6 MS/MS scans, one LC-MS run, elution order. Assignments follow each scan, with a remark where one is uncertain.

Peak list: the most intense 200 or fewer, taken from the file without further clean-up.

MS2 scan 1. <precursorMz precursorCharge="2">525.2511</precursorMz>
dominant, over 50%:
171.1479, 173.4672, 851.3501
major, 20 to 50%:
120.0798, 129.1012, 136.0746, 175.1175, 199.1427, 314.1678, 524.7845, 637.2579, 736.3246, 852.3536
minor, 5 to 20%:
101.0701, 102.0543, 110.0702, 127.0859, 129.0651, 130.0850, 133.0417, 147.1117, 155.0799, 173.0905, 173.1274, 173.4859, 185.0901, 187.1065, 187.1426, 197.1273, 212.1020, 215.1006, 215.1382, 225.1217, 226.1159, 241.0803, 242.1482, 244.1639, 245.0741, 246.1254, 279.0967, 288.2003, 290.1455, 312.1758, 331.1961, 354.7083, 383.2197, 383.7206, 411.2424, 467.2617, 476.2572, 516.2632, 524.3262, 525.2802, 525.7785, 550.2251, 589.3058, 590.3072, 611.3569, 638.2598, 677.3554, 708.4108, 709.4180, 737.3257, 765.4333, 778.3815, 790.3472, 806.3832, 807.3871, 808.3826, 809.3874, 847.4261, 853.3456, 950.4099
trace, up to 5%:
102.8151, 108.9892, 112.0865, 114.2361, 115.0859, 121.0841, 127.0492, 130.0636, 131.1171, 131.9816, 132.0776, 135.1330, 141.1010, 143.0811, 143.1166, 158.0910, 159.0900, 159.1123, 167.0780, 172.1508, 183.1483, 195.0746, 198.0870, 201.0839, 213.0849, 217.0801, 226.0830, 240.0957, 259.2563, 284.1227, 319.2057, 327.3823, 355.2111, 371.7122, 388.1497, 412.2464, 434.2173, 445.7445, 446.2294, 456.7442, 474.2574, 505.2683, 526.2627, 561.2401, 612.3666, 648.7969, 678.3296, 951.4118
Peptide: VVDVSMEDR
Confidence in the match: very strong
Other contenders: none found
Explained intensity: 33%
Species: Labeo rohita
Peak identities:
102.0543 Imm-E
112.0865 Imm-R-NH3
158.0910 y1-NH3
171.1479 a2
172.1508 a2 iso1
175.1175 y1
199.1427 b2
290.1455 y2
314.1678 b3
550.2251 y4
637.2579 y5
638.2598 y5 iso1
736.3246 y6
737.3257 y6 iso1
851.3501 y7
852.3536 y7 iso1
950.4099 y8
951.4118 y8 iso1

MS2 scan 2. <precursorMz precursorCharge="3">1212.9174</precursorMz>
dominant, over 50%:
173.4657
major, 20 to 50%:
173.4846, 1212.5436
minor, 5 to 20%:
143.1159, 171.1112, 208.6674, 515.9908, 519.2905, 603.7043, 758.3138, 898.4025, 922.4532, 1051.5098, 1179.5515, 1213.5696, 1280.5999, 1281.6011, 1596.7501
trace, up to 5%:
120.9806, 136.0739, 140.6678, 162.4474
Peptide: AVLPEC(+57.02)AHVYQSQLSDLQSTQTEQGTSGTSWVK selected as M+1
Confidence in the match: weak
Other contenders: none found
Peak identities:
136.0739 Imm-Y
143.1159 a2
171.1112 b2
519.2905 y4
922.4532 y9
1179.5515 y11
1280.5999 y12
1281.6011 y12 iso1

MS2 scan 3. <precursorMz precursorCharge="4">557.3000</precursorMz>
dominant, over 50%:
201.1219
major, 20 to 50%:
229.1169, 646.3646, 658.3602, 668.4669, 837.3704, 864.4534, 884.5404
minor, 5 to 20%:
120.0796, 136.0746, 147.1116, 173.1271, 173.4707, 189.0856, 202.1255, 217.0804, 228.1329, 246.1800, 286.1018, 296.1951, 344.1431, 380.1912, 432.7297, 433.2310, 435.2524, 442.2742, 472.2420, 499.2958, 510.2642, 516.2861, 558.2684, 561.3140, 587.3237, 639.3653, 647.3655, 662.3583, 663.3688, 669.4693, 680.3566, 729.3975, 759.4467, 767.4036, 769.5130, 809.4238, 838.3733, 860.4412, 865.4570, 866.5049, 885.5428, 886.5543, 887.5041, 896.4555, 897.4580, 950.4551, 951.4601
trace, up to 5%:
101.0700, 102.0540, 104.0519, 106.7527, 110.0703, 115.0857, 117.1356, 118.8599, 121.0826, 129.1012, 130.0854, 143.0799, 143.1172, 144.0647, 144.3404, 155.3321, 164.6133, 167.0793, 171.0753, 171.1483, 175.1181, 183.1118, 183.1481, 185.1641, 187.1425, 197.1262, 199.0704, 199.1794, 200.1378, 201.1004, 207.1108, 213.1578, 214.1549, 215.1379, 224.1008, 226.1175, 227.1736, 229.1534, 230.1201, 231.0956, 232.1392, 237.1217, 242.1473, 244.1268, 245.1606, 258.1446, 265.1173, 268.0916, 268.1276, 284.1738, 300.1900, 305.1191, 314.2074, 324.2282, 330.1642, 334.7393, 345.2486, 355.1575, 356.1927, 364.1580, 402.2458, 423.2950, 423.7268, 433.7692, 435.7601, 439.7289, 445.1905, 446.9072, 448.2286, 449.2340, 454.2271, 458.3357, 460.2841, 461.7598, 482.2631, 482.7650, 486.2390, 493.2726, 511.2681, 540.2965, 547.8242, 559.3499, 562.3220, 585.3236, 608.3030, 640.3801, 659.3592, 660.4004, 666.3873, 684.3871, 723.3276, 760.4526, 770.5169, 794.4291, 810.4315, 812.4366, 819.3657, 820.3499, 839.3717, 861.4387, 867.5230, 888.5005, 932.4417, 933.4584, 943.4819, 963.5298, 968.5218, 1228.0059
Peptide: ELHLDN(+0.98)NILTVVPSGLPEHK
Confidence in the match: moderate
Other contenders: ELHLDNN(+0.98)ILTVVPSGLPEHK, very weak
The peaks do not settle the modification site.
Peak identities for the leading candidate:
102.0540 a1
110.0703 Imm-H
129.1012 y1-H2O
130.0854 y1-NH3
147.1116 y1
207.1108 y3^2
215.1379 a2
258.1446 int. SGL
284.1738 y2
296.1951 int. VVP
300.1900 int. TVV
314.2074 int. LTV
344.1431 int. LDN(+0.98)
364.1580 int. PEH
380.1912 b3
423.7268 y8-H2O^2
432.7297 y8^2
433.2310 y8^2 iso1
482.2631 y9^2
482.7650 y9^2 iso1
493.2726 b4
510.2642 y4
511.2681 y4 iso1
540.2965 y15^3
608.3030 b5
662.3583 y6-H2O
723.3276 b6
767.4036 y7
819.3657 b7-H2O
820.3499 b7-NH3
837.3704 b7
838.3733 b7 iso1
839.3717 b7 iso2
864.4534 y8
865.4570 y8 iso1
932.4417 b8-H2O
950.4551 b8
951.4601 b8 iso1
963.5298 y9

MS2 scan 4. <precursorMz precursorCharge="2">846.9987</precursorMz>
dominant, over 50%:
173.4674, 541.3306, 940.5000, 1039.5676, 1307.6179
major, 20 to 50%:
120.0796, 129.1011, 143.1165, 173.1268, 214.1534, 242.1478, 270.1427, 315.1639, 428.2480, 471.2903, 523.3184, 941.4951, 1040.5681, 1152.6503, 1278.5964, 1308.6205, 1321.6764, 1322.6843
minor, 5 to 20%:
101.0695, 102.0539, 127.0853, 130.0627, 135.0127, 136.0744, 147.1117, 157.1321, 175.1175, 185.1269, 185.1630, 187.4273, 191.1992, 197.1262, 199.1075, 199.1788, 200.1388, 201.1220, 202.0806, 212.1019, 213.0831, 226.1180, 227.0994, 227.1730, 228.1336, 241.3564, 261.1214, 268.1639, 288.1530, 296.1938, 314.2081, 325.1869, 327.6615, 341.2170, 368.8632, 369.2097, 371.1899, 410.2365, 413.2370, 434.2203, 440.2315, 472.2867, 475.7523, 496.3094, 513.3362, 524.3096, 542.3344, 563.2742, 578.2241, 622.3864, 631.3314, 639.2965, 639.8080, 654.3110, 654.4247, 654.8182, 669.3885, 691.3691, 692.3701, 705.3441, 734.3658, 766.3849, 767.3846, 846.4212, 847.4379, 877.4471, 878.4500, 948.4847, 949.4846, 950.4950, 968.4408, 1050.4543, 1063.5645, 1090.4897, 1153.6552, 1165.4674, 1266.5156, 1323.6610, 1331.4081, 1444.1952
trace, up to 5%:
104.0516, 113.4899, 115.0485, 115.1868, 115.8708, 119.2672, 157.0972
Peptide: LLSNLLVN(+0.98)GVQPPSLK
Confidence in the match: strong
Other contenders: none found
Explained intensity: 36%
Peak identities:
101.0695 Imm-Q
129.1011 y1-H2O
147.1117 y1
199.1788 a2
227.1730 b2
296.1938 b3-H2O
314.2081 b3
315.1639 int. LSN
325.1869 int. VQP
341.2170 int. NLL
371.1899 int. VN(+0.98)GV
410.2365 b4-H2O
413.2370 y8^2
428.2480 b4
513.3362 a5
523.3184 b5-H2O
524.3096 b5-NH3
541.3306 b5
542.3344 b5 iso1
654.4247 b6
669.3885 y6
940.5000 y9
941.4951 y9 iso1
1039.5676 y10
1040.5681 y10 iso1
1152.6503 b11
1153.6552 b11 iso1

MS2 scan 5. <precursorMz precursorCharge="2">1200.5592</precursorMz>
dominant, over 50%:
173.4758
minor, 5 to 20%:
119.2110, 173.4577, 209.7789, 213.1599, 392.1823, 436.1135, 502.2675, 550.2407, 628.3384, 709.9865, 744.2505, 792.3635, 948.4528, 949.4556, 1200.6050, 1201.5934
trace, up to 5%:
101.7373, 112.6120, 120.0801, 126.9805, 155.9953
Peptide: VLSAMINSNDQDYGVLEGC(+57.02)WK selected as M+1
Confidence in the match: strong
Other contenders: none found
Explained intensity: 19%
Peak identities:
213.1599 b2
502.2675 b5
550.2407 y4
792.3635 y6
948.4528 y8
949.4556 y8 iso1

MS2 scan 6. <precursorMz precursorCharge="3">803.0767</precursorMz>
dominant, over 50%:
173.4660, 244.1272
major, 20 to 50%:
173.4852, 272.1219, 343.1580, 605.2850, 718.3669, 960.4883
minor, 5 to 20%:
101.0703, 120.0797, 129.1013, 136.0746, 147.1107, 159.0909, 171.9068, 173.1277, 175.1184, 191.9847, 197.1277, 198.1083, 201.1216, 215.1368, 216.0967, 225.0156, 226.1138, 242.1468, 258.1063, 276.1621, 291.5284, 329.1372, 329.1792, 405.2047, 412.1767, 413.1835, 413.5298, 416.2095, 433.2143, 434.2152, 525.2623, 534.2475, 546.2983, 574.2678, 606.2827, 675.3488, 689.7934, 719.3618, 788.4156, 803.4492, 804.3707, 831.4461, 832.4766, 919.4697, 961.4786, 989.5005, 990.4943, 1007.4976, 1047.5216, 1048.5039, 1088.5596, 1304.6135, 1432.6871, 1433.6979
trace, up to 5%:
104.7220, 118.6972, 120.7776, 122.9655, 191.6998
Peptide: ITSIANLDQMASLQMLELGSNR selected as M+2
Confidence in the match: weak
Other contenders: ITSIAN(+0.98)LDQMASLQMLELGSNR selected as M+1, very weak; ITSIANLDQ(+0.98)MASLQMLELGSNR selected as M+1, very weak
The 1 Da shift has two readings: isotope or deamidation.
Peak identities for the leading candidate:
101.0703 Imm-Q
175.1184 y1
197.1277 b2-H2O
215.1368 b2
433.2143 y4
546.2983 y5
675.3488 y6
788.4156 y7
919.4697 y8
960.4883 y17^2
1047.5216 y9
1432.6871 y13-NH3
1433.6979 y13-NH3 iso1

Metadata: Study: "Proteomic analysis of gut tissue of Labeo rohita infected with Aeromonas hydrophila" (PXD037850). Sample species: Labeo rohita. The sample: material: intestine tissue; treatment: vehicle (PBS injection); time: 48 hours post infection. Digestion of the proteins employed trypsin. Note that the data were acquired on Orbitrap Fusion with HCD fragmentation.